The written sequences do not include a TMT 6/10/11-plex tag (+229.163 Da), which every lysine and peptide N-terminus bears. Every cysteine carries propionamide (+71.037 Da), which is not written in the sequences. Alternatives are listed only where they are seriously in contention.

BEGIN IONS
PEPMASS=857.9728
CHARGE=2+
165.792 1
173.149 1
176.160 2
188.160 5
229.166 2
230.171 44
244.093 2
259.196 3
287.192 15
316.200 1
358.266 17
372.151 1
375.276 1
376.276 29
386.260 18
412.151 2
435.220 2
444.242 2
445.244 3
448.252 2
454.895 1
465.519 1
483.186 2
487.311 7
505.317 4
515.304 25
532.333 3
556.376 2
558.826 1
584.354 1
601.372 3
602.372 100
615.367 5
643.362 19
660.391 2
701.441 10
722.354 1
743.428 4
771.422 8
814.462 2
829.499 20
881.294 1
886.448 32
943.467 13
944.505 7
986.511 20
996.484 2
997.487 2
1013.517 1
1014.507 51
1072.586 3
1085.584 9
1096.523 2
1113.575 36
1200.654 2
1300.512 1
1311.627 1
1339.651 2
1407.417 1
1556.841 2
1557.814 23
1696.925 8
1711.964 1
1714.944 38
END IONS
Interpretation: GVEQQDGAVPEK (high, 99%)
Theoretical neutral mass: 1713.9303 Da
Precursor mass error: +0.4 ppm
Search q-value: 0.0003
Protein match: Microtubule-associated protein 1A (Map1a, Q9QYR6)
Species: Mus musculus
Measured neutral mass: 1713.931 Da
Assigned peaks: 602.37 y3; 1014.51 b8; 230.17 intact tag; 1714.94 precursor; 1113.58 b9; 886.45 b6; 376.28 y1; 515.30 b3; 829.50 y6; 986.51 a8; 643.36 b4; 386.26 b2; 358.27 a2; 287.19 b1; 943.47 b7; 701.44 y4; 1085.58 a9; 771.42 b5; 487.31 a3; 615.37 a4; 743.43 a5; 505.32 y2; 1072.59 y8; 259.20 a1; 997.49 b8-NH3; 1200.65 y9; 244.09 QD internal; 372.15 QQD internal

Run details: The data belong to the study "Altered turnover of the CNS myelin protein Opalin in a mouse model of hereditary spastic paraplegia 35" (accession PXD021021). Sample from Mus musculus. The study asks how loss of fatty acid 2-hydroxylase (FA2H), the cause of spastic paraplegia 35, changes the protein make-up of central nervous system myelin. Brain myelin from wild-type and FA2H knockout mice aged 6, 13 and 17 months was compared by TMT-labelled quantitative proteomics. The sample: material: brain myelin; mixed conditions: wild type and FA2H knockout at 6, 13 and 17 months. Digested with trypsin. The instrument in this experiment was LTQ Orbitrap Velos. Charge deconvolution was applied to those fragments whose charge was readable.